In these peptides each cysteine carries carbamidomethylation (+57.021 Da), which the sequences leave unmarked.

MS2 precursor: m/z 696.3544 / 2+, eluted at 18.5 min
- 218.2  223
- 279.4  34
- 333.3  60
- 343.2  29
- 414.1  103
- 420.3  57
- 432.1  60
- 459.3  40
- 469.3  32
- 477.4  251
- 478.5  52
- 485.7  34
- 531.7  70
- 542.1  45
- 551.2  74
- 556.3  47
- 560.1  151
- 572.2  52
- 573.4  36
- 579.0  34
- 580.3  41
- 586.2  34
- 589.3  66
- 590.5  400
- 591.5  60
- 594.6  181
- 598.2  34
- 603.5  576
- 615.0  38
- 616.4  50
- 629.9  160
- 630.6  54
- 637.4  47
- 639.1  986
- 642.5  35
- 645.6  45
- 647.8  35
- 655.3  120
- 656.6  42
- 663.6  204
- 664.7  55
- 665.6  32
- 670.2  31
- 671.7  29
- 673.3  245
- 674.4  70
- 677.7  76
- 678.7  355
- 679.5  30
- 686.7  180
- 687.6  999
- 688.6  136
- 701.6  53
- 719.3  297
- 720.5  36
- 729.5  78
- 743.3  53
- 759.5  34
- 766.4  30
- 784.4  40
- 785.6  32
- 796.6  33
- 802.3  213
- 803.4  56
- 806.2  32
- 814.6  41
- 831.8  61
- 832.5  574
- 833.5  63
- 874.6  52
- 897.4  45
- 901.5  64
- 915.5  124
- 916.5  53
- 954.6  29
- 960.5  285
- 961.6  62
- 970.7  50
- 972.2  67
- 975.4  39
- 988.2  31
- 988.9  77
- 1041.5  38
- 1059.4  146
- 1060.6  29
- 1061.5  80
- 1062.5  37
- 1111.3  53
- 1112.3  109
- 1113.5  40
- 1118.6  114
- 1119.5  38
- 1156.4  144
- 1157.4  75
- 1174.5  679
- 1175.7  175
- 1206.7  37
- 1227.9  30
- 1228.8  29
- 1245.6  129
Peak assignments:
y2+ 218.2
b5-H2O+ 414.1
y4+ 420.3
b5+ 432.1
y5-H2O+ 459.3
y5+ 477.4
y5+ iso1 478.5
b6+ or y11++ 560.1
y6+ 590.5
y6+ iso1 591.5
y12++ 603.5
y13-H2O++ 629.9
y13++ 639.1
b7-H2O+ 655.3
b7+ 673.3
b7+ iso1 674.4
prec-H2O++ 687.6
y7+ 719.3
y7+ iso1 720.5
b8-H2O+ 784.4
b8+ 802.3
b8+ iso1 803.4
y8+ 832.5
y8+ iso1 833.5
b9-H2O+ 897.4
b9+ 915.5
b9+ iso1 916.5
y9+ 960.5
y9+ iso1 961.6
b11-H2O+ 1041.5
b11+ 1059.4
b11+ iso1 1060.6
y10+ 1061.5
y10+ iso1 1062.5
y11+ 1118.6
y11+ iso1 1119.5
b12-H2O+ 1156.4
b12-H2O+ iso1 1157.4
b12+ 1174.5
b12+ iso1 1175.7
b13+ 1245.6
Call: DASGTKLELGSDAK
Probability correct: 0.99
Other contenders: none close
Modified residues: none | Mass error: +0.2 ppm | Share of listed intensity explained: 70% | Cleavages seen: 13 of 13 | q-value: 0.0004 | Protein match: Endo-1,4-beta-xylanase A (xynA1_11, A0A136WAY2) | Position in protein: 354-367 | Taxon: Anaerotignum neopropionicum

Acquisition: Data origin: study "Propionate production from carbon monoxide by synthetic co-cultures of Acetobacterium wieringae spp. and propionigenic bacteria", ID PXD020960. Organisms in this study: Acetobacterium wieringae and Anaerotignum neopropionicum DSM 3847. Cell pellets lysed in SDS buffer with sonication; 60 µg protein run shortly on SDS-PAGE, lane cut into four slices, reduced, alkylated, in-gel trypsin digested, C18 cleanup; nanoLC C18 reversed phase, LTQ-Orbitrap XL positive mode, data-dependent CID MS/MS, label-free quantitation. Conditions of this sample: strain: Acetobacterium wieringae strain JM + Anaerotignum neopropionicum DSM 3847; material: cell pellet; treatment: carbon monoxide with 20 mM acetate; medium: basal medium with 1 mM formate, 0.1 g/L yeast extract, 20 mM acetate, CO/N2/CO2 (50:30:20) headspace; time: day 15; extract: SDS lysate, in-gel trypsin digest; fraction: gel slice 1. The peptides result from digestion with trypsin. MS/MS fragmentation: CID. Low-resolution MS/MS; allow 0.5 m/z on fragment masses.